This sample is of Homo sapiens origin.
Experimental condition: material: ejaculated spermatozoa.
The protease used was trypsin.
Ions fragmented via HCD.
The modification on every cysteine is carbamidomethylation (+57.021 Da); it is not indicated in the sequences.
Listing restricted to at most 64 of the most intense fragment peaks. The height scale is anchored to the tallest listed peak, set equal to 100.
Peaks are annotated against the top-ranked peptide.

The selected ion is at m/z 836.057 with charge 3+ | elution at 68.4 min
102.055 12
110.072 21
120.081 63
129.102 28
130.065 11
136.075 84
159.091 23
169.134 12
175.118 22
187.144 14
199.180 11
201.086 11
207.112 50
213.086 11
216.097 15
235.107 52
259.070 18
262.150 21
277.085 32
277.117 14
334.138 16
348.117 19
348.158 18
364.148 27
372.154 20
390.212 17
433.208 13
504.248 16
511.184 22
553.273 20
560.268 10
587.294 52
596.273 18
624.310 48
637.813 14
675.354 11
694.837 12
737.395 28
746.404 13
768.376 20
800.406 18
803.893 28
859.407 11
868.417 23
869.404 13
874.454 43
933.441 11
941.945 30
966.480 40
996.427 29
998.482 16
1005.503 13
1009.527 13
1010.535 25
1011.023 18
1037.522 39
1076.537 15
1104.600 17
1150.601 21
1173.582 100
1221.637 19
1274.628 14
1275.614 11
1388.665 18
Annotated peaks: 102.055 -> immonium E, 110.072 -> immonium H, 120.081 -> immonium F, 136.075 -> immonium Y, 175.118 -> y1, 201.086 -> internal-AE, 207.112 -> a2, 216.097 -> internal-NT, 235.107 -> b2, 262.150 -> y2, 277.085 -> internal-EM[Oxidation], 277.117 -> internal-FE, 364.148 -> b3, 390.212 -> y3, 511.184 -> b4, 553.273 -> y4, 560.268 -> b5-CH4SO, 587.294 -> y10^2+, 624.310 -> y5, 637.813 -> y11^2+, 694.837 -> y12^2+, 737.395 -> y6, 768.376 -> y13^2+, 803.893 -> y14^2+, 859.407 -> y15-H2O^2+, 868.417 -> y15^2+, 874.454 -> y7, 933.441 -> y16-NH3^2+, 998.482 -> y17^2+, 1005.503 -> y8, 1076.537 -> y9, 1173.582 -> y10, 1274.628 -> y11, 1388.665 -> y12
Best candidate: YAEM[Oxidation]LFEAFNTPAMHIAYQSR (firm, 99%)
Mods: oxidation on M4
Monoisotopic mass: 2505.1457 Da
Explained intensity: 63%
Bond coverage: 18 of 20
Protein: Actin-like protein 7A (ACTL7A, Q9Y615)
Residues: 183-203
Organism: Homo sapiens
Precursor neutral mass: 2505.149 Da
Stretches of unproven order: Y1-A2, L5-F6